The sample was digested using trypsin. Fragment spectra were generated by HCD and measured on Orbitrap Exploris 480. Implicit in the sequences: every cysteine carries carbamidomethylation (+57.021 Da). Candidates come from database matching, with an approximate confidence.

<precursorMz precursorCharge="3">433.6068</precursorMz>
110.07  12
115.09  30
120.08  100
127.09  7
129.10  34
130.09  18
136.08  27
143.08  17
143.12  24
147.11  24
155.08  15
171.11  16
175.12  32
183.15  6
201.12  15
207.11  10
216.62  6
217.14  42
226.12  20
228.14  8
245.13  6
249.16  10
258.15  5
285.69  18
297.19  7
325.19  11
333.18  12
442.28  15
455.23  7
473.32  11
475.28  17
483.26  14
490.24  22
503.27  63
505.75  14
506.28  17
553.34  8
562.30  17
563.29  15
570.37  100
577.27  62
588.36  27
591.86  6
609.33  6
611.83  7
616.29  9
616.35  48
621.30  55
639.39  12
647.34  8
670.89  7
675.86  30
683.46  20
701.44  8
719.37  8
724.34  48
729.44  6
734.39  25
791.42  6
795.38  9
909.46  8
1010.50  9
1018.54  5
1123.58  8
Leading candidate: RFQAILPLRGK
P(correct): 99%
Formula: C60H103N19O13
Share of listed intensity explained: 39%
Bond coverage: 6 of 10
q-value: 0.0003
Measured neutral mass: 1297.799 Da
Residues whose order the peaks leave open: R1-Q3, L8-G10
Peaks accounted for: 147.11 (y1), 473.32 (y4), 570.37 (y5), 285.69 (y5^2), 683.46 (y6), 216.62 (b3^2), 503.27 (b4), 616.35 (b5), 729.44 (b6), 129.10 (y1-H2O), 130.09 (y1-NH3), 553.34 (y5-NH3), 475.28 (a4), 588.36 (a5), 701.44 (a6), 120.08 (imm. F)
Probably mixed in: IGLPGAVLTHRPADGEK, charge 4, m/z 433.49; its peaks: 171.11 (b2), 333.18 (y3), 616.29 (y6), 909.46 (y8), 1010.50 (y9), 1123.58 (y10)